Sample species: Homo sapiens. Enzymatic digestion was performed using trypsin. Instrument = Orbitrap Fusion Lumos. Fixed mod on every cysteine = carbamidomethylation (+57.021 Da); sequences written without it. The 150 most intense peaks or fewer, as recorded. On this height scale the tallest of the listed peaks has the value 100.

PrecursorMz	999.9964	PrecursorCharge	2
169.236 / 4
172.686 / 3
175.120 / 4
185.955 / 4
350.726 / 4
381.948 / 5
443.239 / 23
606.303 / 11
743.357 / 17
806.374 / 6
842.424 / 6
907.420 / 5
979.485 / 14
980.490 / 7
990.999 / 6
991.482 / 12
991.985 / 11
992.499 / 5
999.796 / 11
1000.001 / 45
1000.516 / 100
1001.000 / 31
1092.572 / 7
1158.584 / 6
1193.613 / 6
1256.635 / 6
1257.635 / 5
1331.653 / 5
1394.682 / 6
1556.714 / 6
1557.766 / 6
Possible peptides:
- (pyro)-QLTANTGHTIHVHYPGNR: highly likely, 90%
Formula: C87H131N29O26
Mass error: -1.9 ppm
Share of listed intensity explained: 50%
Bond coverage: 8 of 17
Organism: Homo sapiens
Precursor neutral mass: 1997.978 Da
Peaks accounted for: 175.120 = y1; 443.239 = y4; 606.303 = y5; 743.357 = y6; 806.374 = b8; 842.424 = y7; 907.420 = b9; 979.485 = y8; 980.490 = y8 iso1; 990.999 = p-H2O++; 991.482 = p-NH3++; 991.985 = p-NH3++ iso1; 1000.001 = p++; 1092.572 = y9; 1193.613 = y10; 1256.635 = b12; 1257.635 = b12 iso1